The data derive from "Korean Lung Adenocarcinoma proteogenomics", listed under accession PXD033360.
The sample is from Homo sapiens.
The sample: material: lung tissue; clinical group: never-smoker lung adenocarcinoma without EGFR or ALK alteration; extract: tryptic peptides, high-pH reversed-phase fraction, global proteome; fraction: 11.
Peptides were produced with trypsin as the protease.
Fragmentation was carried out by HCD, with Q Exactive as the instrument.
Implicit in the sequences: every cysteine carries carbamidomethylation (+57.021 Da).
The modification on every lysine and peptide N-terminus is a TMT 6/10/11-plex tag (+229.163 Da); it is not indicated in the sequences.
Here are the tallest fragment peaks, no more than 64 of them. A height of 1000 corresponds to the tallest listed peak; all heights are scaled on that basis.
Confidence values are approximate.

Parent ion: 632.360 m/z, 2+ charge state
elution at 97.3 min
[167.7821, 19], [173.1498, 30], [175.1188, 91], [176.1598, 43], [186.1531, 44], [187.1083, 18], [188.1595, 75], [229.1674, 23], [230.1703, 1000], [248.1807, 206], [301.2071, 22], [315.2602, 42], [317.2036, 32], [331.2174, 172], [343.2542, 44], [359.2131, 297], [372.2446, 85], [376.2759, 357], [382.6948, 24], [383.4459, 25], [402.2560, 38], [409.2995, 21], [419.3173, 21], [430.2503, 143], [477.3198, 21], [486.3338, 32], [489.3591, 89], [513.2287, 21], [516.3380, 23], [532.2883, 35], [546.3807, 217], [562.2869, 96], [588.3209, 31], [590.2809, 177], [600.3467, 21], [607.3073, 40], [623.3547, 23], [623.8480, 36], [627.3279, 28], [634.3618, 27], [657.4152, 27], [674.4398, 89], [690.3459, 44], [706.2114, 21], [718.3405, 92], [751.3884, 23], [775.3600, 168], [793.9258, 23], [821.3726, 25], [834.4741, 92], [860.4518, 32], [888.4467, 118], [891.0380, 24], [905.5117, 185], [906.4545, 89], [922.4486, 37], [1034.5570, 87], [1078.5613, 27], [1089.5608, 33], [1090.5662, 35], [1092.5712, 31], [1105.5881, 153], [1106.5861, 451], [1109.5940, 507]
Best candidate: EACQGLK (prob. 0.99)
PTMs: only the fixed ones
Formula: C48[13C]8H96N12[15N]2O16S
Calculated monoisotopic mass: 1262.7059 Da
Share of listed intensity explained: 56%
Bonds covered: 6 of 6
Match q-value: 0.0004
Observed mass: 1262.705 Da
Fragment annotation: 230.1703 = cleaved tag; 331.2174 = a1; 359.2131 = b1; 376.2759 = y1; 402.2560 = a2; 430.2503 = b2; 489.3591 = y2; 546.3807 = y3; 562.2869 = a3; 590.2809 = b3; 623.3547 = precursor-H2O(2+); 623.8480 = precursor-NH3(2+); 657.4152 = y4-NH3; 674.4398 = y4; 690.3459 = a4; 718.3405 = b4; 775.3600 = b5; 834.4741 = y5; 860.4518 = a6; 888.4467 = b6; 905.5117 = y6